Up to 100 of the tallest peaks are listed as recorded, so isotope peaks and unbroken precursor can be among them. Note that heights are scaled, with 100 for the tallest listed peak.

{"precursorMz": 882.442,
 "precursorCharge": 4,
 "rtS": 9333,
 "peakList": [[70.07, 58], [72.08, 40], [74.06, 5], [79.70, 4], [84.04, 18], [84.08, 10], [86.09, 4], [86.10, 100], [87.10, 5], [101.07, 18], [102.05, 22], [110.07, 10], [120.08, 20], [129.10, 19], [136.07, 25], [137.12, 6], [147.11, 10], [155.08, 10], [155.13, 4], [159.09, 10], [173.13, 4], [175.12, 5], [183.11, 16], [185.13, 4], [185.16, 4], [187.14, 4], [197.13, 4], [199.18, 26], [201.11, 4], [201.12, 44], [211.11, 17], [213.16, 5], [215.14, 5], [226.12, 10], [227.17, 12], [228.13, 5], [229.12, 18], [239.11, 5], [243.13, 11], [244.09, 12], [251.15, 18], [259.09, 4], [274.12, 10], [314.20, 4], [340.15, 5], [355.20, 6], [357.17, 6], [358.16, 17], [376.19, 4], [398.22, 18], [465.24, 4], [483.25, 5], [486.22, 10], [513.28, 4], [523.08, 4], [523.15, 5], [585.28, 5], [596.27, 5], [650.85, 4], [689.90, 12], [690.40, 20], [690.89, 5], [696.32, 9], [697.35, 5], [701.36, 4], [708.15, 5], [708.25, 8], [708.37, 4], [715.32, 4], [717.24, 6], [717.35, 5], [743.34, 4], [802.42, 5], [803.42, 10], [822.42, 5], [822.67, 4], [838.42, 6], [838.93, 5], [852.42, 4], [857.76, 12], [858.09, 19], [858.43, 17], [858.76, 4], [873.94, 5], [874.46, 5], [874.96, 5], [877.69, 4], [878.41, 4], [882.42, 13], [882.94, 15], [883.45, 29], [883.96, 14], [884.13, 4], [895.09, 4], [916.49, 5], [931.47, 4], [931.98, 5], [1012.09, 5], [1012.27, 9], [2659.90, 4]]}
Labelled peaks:
147.11 y(1)
74.06 y(1)(2+)
916.49 y(9)
838.42 y(18)(2+)
873.94 y(19)(2+)
857.76 y(26)(3+)
229.12 b(2)
358.16 b(3)
585.28 b(5)
129.10 y(1)-18
650.85 y(13)-18(2+)
211.11 b(2)-18
340.15 b(3)-18
696.32 b(6)-18
102.05 a(1)
201.12 a(2)
185.13 internal LA
185.16 internal LV-28
213.16 internal LV
215.14 internal EL-28
226.12 internal QP
228.13 internal LN
243.13 internal EL
244.09 internal NE
355.20 internal PEK
357.17 internal ELN
483.25 internal PEKQ
486.22 internal ELNE
70.07 imm P
72.08 imm V
84.04 imm E-18
84.08 imm K-17
86.10 imm L/I
101.07 imm Q
87.10 imm L/I M+1
838.93 y(18)(2+) M+1
858.09 y(26)(3+) M+1
858.43 y(26)(3+) M+2
858.76 y(26)(3+) M+3
Rank 1: EVELNELEPEKQPMNAASGAAMSLAGAEKN(deam)GLVK (fairly high, 90%)
Molecular formula: C149H248N40O54S2
Calculated monoisotopic mass: 3525.7331 Da
Backbone bonds with an ion: 8 of 33
Protein: Amino acid transporter heavy chain SLC3A2 (SLC3A2, P08195)
Residues: 112-145
Measured neutral mass: 3525.739 Da
Order not shown by the fragments: E1-V2, L4-N5, E6-E8, P9-N15, A17-A25, G26-V33

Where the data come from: Sample from Homo sapiens. Experimental condition: strain: U2OS; material: cells; method: SILAC labelling, Q Exactive. Cleaved with trypsin. Which fragmentation method? HCD.